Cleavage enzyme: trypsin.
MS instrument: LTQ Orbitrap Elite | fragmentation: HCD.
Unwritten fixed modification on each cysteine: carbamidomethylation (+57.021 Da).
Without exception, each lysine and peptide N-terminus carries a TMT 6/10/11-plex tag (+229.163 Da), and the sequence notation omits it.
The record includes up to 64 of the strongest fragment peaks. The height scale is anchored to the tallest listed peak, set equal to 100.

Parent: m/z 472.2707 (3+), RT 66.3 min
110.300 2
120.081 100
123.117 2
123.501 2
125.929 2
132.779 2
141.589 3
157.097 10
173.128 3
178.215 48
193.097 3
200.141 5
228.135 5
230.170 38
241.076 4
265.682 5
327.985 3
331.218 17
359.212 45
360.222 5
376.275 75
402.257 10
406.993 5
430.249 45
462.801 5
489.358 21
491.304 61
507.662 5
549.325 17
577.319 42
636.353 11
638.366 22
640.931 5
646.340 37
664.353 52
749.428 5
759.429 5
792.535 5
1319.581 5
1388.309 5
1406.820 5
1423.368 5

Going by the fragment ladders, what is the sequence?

The neutral mass is 1413.790 Da for the 3+ precursor at m/z 472.2707.

y fragments, read from the C-terminus, starting with one water and one proton (19.018):
y1 376.275: +357.257 = K(+229.16)
y2 491.304: +115.029 = D
y3 638.366: +147.062 = F
What remains between the final y ion and the whole peptide (MH+)? 776.43 = an unread stretch

The b ladder begins at 1.007 (a proton) and is read from the N-terminus:
b1 359.212: +358.205 = E with the terminal +229.16
b2 430.249: +71.037 = A
b3 577.319: +147.070 = F
b4 664.353: +87.034 = S

Across the two ladders, b 664.353 to the complement of y 638.366: 113.09 = L/I

The peptide matched here is EAFSLFDK; its mass is calculated as 1413.791 Da. These steps cannot tell L from I.

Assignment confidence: very high, 99%
Fragment ions:
120.081 imm(F)
376.275 y1
491.304 y2
664.353 b4
359.212 b1
430.249 b2
577.319 b3
230.170 tag ion
646.340 b4-H2O
638.366 y3
331.218 a1
549.325 a3
636.353 a4
402.257 a2
759.429 b5-H2O